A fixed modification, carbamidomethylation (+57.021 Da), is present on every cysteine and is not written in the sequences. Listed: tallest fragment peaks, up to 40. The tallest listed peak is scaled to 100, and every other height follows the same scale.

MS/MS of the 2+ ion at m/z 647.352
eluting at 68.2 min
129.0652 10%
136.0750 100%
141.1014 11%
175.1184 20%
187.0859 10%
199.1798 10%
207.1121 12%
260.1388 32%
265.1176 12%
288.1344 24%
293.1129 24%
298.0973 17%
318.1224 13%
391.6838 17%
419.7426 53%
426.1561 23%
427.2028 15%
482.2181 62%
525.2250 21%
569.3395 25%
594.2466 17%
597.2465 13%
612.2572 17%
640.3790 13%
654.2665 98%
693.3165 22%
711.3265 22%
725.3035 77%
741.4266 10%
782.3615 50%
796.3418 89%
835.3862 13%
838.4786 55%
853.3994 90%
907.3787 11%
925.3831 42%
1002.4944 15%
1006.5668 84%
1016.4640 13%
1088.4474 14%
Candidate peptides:
#1 TWPAPTAPTPVR (0.99)
Modified residues: none; Intensity explained: 26%; Bond coverage: 6 of 11; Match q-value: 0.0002; Source protein: 3-phosphoshikimate 1-carboxyvinyltransferase (aroA, P9WPY5); Position in protein: 3-14; Observed mass: 1292.689 Da; Stretches of unproven order: T1-W2, P3-A4, P8-V11
Peak labels: y1 at 175.1184, a2 at 260.1388, b2 at 288.1344, y8(2+) at 419.7426, y5 at 569.3395, y6 at 640.3790, y7 at 741.4266, y8 at 838.4786, b10-H2O at 1002.4944, y10 at 1006.5668
Likely also present: CHQVSVAAYEAAGDFCR, 3+, precursor 647.62. Ions: b2 at 298.0973, b3 at 426.1561, y3 at 482.2181, b4 at 525.2250, y4 at 597.2465, b5 at 612.2572, y5 at 654.2665, b6 at 711.3265, y6 at 725.3035, b7 at 782.3615, y7 at 796.3418, b8 at 853.3994, y8 at 925.3831, b9 at 1016.4640, y9 at 1088.4474

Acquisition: Biological source: Mycobacterium tuberculosis H37Rv. The peptides result from digestion with trypsin. Data were collected on Orbitrap Eclipse.